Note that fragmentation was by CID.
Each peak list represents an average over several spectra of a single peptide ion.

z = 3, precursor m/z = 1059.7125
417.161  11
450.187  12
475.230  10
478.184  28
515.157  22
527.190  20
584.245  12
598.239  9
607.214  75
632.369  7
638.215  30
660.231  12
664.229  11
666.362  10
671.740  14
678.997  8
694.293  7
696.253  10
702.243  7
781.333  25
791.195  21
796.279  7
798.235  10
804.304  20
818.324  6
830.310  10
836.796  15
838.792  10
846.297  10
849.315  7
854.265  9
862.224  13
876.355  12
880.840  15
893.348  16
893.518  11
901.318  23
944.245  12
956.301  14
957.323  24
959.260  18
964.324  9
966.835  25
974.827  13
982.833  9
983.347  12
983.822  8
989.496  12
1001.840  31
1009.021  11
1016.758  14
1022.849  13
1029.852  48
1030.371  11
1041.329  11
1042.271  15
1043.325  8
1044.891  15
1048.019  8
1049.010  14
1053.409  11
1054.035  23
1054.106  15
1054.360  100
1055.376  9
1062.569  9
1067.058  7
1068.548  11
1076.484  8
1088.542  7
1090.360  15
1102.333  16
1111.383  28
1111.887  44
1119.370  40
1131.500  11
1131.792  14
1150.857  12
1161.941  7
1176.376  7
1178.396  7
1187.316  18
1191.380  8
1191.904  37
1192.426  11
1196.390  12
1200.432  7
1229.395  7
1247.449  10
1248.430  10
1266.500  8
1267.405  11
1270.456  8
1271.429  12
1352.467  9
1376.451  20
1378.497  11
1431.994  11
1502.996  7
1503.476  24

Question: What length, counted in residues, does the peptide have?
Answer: Residues: 26.

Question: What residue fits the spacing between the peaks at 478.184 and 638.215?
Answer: The match is cysteine (C) with carbamidomethylation: gap 160.031, residue mass 160.031.

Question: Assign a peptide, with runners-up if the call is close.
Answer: GEQYC(+57.02)GTC(+57.02)YGAEESDEQC(+57.02)C(+57.02)NSC(+57.02)EEVR
Match confidence: high, 99%
Next best: none

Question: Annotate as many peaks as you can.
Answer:
| m/z | ion |
|---|---|
| 417.161 | internal AEES |
| 450.187 | a4 |
| 478.184 | b4 |
| 527.190 | y8++ |
| 598.239 | y9-H2O++ |
| 607.214 | y9++ |
| 638.215 | b5 |
| 796.279 | b7 |
| 836.796 | y13++ |
| 876.355 | y7-NH3 |
| 893.348 | y7 |
| 901.318 | y14++ |
| 956.301 | b8 |
| 957.323 | y15-NH3++ |
| 1029.852 | y17++ |
| 1053.409 | y8 |
| 1054.035 | parent-NH3+++ |
| 1102.333 | b9-NH3 |
| 1111.383 | y18++ |
| 1111.887 | y18++ isotope |
| 1119.370 | b9 |
| 1176.376 | b10 |
| 1191.380 | y19++ |
| 1196.390 | y9-NH3 |
| 1229.395 | b11-H2O |
| 1247.449 | b11 |
| 1270.456 | y21++ |
| 1376.451 | b12 |
| 1431.994 | y23++ |

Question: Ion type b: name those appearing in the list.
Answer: b4, b5, b7, b8, b9, b10, b11 and b12.

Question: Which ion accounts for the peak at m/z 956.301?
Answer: m/z 956.301 is b8: the first 8 residues (GEQYCGTC), charge 1+.

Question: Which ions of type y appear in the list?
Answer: y7, y8, y9, y13, y14, y17, y18, y19, y21 and y23.